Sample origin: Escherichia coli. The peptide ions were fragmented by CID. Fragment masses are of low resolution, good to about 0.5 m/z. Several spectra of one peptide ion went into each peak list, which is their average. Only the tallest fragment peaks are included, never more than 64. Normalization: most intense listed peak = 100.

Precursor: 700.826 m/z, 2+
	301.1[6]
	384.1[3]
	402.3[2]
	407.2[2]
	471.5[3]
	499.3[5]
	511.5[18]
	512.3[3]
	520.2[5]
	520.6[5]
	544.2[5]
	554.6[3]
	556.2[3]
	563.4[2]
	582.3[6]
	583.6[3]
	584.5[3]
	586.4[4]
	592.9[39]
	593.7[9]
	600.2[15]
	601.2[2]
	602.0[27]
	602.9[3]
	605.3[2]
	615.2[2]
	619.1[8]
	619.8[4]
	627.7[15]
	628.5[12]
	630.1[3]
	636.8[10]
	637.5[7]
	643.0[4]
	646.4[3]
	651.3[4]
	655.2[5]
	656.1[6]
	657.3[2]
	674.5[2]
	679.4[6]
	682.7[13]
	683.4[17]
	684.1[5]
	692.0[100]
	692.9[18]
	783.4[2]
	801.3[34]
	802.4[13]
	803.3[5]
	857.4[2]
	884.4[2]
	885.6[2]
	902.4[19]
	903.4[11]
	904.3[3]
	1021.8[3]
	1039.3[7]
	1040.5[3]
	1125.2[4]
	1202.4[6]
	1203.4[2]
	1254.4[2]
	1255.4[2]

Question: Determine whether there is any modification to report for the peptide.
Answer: Yes, it carries carbamidomethylation on C7.

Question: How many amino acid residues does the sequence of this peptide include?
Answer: 11 residues long.

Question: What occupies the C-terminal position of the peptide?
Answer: Lysine, written K.

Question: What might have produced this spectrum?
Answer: VVYHTPC[+57.0215]HMEK
Match probability: 0.99

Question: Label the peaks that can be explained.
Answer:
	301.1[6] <none>
	384.1[3] <none>
	402.3[2] <none>
	407.2[2] <y3>
	471.5[3] <none>
	499.3[5] <b4>
	511.5[18] <none>
	512.3[3] <none>
	520.2[5] <y8 2+>
	520.6[5] <none>
	544.2[5] <y4>
	554.6[3] <none>
	556.2[3] <none>
	563.4[2] <none>
	582.3[6] <b5-H2O>
	583.6[3] <none>
	584.5[3] <none>
	586.4[4] <none>
	592.9[39] <y9-H2O 2+>
	593.7[9] <none>
	600.2[15] <b5>
	601.2[2] <b5 13C>
	602.0[27] <y9 2+>
	602.9[3] <none>
	605.3[2] <none>
	615.2[2] <none>
	619.1[8] <none>
	619.8[4] <none>
	627.7[15] <b10 2+>
	628.5[12] <none>
	630.1[3] <none>
	636.8[10] <none>
	637.5[7] <none>
	643.0[4] <none>
	646.4[3] <none>
	651.3[4] <y10 2+>
	655.2[5] <none>
	656.1[6] <none>
	657.3[2] <none>
	674.5[2] <none>
	679.4[6] <b6-H2O>
	682.7[13] <none>
	683.4[17] <none>
	684.1[5] <none>
	692.0[100] <precursor-H2O 2+>
	692.9[18] <none>
	783.4[2] <none>
	801.3[34] <y6>
	802.4[13] <y6 13C>
	803.3[5] <none>
	857.4[2] <b7>
	884.4[2] <y7-H2O>
	885.6[2] <none>
	902.4[19] <y7>
	903.4[11] <y7 13C>
	904.3[3] <none>
	1021.8[3] <none>
	1039.3[7] <y8>
	1040.5[3] <y8 13C>
	1125.2[4] <none>
	1202.4[6] <y9>
	1203.4[2] <y9 13C>
	1254.4[2] <b10>
	1255.4[2] <b10 13C>

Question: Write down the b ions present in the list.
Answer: b4, b5, b7 and b10.

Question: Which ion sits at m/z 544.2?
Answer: At m/z 544.2 the ion is y4, which denotes the last 4 residues (HMEK), charge 1+.